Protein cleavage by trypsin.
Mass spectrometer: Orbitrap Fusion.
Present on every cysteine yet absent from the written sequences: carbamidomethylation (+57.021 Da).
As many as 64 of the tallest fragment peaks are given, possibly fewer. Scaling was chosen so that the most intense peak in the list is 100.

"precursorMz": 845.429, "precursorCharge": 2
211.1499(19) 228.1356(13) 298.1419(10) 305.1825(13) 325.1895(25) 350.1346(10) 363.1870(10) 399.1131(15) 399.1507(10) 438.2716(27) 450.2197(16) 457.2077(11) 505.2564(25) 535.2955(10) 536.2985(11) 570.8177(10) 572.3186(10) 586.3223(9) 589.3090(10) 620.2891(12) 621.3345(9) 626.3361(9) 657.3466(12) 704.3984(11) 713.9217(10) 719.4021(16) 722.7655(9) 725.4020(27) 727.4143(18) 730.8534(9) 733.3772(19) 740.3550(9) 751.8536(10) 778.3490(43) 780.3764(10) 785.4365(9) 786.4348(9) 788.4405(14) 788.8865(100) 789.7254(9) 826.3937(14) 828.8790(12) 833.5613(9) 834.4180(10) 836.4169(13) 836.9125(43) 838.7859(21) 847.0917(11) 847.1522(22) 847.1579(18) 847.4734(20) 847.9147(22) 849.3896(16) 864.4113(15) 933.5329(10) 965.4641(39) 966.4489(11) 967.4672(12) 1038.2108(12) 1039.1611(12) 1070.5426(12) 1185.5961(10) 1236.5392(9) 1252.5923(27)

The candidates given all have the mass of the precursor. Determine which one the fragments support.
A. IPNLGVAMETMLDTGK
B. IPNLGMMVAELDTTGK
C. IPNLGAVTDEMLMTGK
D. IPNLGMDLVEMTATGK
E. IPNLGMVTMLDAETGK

Answer: E
b and y ions with a match: 6 for A, 8 for B, 6 for C, 8 for D and 14 for E.

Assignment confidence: 0.99
What each peak is: int. NL 228.14, y3 305.18, b3 325.19, b4 438.27, y5 505.26, y6 620.29, b6 626.34, b7 725.40, y7 733.38, y14^2 740.36, y15-17^2 780.38, y15^2 788.89, parent-18^2 836.42, parent-17^2 836.91, y8 864.41, y9 965.46, b11 1185.60, y12 1252.59